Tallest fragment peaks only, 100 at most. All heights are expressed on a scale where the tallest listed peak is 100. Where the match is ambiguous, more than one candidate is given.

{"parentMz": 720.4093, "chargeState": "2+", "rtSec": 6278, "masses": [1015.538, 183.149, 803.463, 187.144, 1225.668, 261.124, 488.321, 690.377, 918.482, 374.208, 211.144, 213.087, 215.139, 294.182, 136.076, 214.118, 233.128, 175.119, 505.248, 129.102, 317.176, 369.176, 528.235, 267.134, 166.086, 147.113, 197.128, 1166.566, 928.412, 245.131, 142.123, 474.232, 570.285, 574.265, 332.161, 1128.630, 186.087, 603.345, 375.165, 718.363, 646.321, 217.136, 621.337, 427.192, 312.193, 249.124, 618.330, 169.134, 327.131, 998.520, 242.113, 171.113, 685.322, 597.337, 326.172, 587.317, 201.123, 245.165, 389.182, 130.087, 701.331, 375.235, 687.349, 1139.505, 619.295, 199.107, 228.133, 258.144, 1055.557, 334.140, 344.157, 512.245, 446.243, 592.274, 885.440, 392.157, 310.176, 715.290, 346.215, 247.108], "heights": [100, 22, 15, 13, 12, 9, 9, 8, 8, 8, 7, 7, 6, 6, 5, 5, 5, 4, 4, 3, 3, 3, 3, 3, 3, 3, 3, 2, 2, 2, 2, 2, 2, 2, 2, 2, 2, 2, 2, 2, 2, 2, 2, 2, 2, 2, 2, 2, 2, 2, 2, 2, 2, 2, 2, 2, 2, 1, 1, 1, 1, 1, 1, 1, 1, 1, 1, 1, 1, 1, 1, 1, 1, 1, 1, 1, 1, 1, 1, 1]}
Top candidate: LTPIPDISDILSR
Posterior probability: 0.99
Formula: C64H110N16O21
Calculated mass: 1438.8031 Da
Precursor error: +0.6 ppm
Share of listed intensity explained: 65%
Protein match: Dynein heavy chain tail domain-containing protein (g.7483, A0A1B6F4I7)
Precursor neutral mass: 1438.804 Da
Peak labels:
175.12  y1 +R
375.24  y3 +LS
488.32  y4 +I
603.35  y5 +D
690.38  y6 +S
803.46  y7 +I
918.48  y8 +D
1015.54  y9 +P
1128.63  y10 +I
1225.67  y11 +P
215.14  b2 +LT
312.19  b3 +P
998.52  y9-NH3
197.13  b2-H2O
294.18  b3-H2O
187.14  a2
171.11  int TP-CO
183.15  int PI-CO
199.11  int TP
201.12  int IS
211.14  int PI
213.09  int PD
326.17  int IPD

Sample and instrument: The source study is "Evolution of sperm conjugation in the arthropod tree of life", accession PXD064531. The sample: organism: Cuerna striata; material: spermatostyles (pooled from several males); extract: SDS-PAGE gel slice, in-gel tryptic digest; fraction: gel slice 2. Enzyme used for proteolysis: trypsin. MS instrument: Orbitrap Fusion Lumos.